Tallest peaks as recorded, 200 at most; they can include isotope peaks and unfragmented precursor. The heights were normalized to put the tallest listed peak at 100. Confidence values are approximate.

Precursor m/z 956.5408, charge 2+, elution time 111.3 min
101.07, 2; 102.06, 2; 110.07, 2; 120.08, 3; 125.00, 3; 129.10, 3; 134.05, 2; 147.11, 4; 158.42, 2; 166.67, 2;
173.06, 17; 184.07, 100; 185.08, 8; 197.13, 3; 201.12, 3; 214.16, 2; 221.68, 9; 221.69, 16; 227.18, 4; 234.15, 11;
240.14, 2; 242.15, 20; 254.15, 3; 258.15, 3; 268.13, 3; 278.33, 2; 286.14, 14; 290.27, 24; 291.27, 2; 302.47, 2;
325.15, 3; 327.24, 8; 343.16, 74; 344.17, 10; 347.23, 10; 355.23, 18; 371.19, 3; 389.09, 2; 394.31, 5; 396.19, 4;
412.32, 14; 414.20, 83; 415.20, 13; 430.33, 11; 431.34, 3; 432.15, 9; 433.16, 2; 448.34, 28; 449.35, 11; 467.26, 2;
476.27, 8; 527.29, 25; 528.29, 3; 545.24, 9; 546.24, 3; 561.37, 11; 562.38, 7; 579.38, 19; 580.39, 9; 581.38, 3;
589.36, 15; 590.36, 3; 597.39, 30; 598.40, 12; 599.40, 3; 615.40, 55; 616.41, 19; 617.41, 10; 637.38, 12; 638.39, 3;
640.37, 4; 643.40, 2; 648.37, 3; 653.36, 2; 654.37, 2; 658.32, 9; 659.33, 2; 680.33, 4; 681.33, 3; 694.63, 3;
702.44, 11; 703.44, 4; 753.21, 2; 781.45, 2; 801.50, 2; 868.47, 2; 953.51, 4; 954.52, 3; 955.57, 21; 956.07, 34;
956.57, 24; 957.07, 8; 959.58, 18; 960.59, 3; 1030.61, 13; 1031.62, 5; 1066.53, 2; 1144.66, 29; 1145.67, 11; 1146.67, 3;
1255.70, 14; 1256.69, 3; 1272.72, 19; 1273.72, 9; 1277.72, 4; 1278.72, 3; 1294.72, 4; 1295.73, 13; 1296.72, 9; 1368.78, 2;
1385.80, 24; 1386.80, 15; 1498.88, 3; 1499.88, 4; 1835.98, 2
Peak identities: 147.11 -> y1 +K | 234.15 -> y2 +S | 347.23 -> y3 +L | 476.27 -> y4 +E | 589.36 -> y5 +L | 702.44 -> y6 +I | 801.50 -> y7 +V | 959.58 -> y9 +GT | 1144.66 -> y11 +NA | 1272.72 -> y12 +Q | 1385.80 -> y13 +L | 1498.88 -> y14 +I | 173.06 -> b1 +(carb)-E | 286.14 -> b2 +I | 343.16 -> b3 +G | 414.20 -> b4 +A | 527.29 -> b5 +I | 640.37 -> b6 +L | 953.51 -> b9 +QNA | 129.10 -> y1-H2O | 1255.70 -> y12-NH3 | 1368.78 -> y13-NH3 | 268.13 -> b2-H2O | 325.15 -> b3-H2O | 396.19 -> b4-H2O | 258.15 -> a2 | 201.12 -> internal-TV | 214.16 -> internal-LQ-CO | 227.18 -> internal-IL | 242.15 -> internal-LQ | 355.23 -> internal-ILQ | 101.07 -> Q immonium | 102.06 -> E immonium | 344.17 -> b3 iso1 | 415.20 -> b4 iso1 | 528.29 -> b5 iso1 | 590.36 -> y5 iso1 | 703.44 -> y6 iso1 | 954.52 -> b9 iso1 | 960.59 -> y9 iso1 | 1145.67 -> y11 iso1 | 1146.67 -> y11 iso2 | 1256.69 -> y12-NH3 iso1 | 1273.72 -> y12 iso1 | 1386.80 -> y13 iso1 | 1499.88 -> y14 iso1
Best match: (carb)-EIGAILQNAGTVILELSK
Confidence: 99%
Runners-up: -
Modified residues: carbamylation on the N-terminus
Calculated mass: 1911.0677 Da
Mass error: -0.3 ppm
Explained intensity: 45%
Taxon: Homo sapiens
Observed mass: 1911.067 Da

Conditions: The sample analysed here came from Homo sapiens. The sample: material: bladder tissue; method: LC-MS/MS, Q Exactive HF. The proteins were cleaved with trypsin. Fragmentation type: HCD.